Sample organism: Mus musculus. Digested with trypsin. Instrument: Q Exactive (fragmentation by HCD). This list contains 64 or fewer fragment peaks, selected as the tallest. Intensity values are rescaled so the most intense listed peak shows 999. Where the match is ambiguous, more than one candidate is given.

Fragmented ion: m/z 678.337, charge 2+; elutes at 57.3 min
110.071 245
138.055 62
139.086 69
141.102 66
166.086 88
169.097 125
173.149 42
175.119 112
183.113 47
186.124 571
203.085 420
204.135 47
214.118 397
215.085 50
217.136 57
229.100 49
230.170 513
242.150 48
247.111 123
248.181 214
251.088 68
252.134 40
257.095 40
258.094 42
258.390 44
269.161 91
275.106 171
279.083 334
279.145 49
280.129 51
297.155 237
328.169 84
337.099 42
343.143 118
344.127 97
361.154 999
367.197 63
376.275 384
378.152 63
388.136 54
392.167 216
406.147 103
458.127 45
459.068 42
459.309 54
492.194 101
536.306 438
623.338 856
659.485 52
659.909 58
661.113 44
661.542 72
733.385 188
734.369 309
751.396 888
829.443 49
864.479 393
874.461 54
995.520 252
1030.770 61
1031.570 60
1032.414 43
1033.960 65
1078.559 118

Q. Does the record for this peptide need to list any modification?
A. Yes. Modification entry: oxidation on M3, carbamidomethylation on C8 and a TMT 6/10/11-plex tag on K9.

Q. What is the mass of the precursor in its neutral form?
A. Mass (neutral) 1354.659 Da, computed as (m/z − 1.00728) × 2.

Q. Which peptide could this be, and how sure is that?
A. NVM[+15.9949]MIQSC[+57.0215]K[+229.1629] - 0.99

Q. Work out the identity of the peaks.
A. a2 = 186.124; b2 = 214.118; tag ion = 230.170; int. IQ = 242.150; int. VM[+15.9949] = 247.111; int. M[+15.9949]M-CO = 251.088; int. M[+15.9949]M = 279.083; b3-CH4SO = 297.155; b3-H2O = 343.143; b3-NH3 = 344.127; b3 = 361.154; y4-H2O++ = 367.197; y1 = 376.275; int. VM[+15.9949]M = 378.152; int. M[+15.9949]MI = 392.167; b4 = 492.194; y2 = 536.306; y3 = 623.338; y4-H2O = 733.385; y4-NH3 = 734.369; y4 = 751.396; y5 = 864.479; y6 = 995.520; y7-CH4SO = 1078.559

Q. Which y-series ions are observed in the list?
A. y1, y2, y3, y4, y5 and y6.

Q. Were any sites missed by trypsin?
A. No, none.

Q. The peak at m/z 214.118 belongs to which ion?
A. m/z 214.118 represents b2, namely the first 2 residues (NV), charge 1+.